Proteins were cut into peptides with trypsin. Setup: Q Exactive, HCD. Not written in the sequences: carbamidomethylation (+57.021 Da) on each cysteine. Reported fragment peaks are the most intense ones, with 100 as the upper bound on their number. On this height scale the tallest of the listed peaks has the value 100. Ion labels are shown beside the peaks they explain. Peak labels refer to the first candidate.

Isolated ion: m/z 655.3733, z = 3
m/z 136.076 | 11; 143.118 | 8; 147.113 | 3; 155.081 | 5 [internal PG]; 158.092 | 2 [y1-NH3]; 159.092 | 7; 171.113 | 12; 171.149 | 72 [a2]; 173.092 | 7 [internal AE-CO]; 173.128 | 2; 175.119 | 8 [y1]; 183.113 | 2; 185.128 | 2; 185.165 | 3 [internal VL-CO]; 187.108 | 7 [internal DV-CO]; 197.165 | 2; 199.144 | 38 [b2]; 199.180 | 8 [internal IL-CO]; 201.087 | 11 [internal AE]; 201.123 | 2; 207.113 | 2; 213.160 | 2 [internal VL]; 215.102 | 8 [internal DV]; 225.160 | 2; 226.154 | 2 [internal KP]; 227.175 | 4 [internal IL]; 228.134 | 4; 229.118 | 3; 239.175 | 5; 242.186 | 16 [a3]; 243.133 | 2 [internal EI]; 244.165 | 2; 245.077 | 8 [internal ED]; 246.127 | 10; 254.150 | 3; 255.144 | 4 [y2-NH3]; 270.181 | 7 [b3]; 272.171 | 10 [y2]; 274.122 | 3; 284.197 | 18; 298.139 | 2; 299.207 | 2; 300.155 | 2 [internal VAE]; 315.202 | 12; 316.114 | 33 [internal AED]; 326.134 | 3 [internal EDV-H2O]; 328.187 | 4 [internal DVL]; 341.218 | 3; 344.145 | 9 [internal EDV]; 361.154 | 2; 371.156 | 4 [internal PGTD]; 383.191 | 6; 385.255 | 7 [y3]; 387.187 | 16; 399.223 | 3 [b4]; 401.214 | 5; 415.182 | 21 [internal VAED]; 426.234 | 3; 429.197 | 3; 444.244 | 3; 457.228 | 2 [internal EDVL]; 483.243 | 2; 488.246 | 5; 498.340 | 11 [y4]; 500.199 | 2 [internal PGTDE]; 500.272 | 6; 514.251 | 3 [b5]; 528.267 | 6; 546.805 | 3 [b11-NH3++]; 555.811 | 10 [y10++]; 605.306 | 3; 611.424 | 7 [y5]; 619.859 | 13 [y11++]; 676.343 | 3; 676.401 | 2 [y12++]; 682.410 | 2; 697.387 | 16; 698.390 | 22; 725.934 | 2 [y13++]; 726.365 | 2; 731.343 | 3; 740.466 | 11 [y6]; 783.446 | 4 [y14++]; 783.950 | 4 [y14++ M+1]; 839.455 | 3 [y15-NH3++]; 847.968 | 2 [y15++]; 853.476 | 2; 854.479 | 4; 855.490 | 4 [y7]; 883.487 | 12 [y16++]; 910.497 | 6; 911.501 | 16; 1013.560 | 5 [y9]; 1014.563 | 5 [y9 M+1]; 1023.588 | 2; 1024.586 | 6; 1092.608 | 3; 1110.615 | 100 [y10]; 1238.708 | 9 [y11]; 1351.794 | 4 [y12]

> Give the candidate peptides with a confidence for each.
VVAEDVLKPGTDEILLPR (near certain)
Probable second peptide in the scan: GLLLGGVPGVEPAK (2+, m/z 653.89): y1 147.113, b2 171.113, b3 284.197, y3 315.202, y4 444.244, y7 697.387, y9 853.476, y10 910.497, y11 1023.588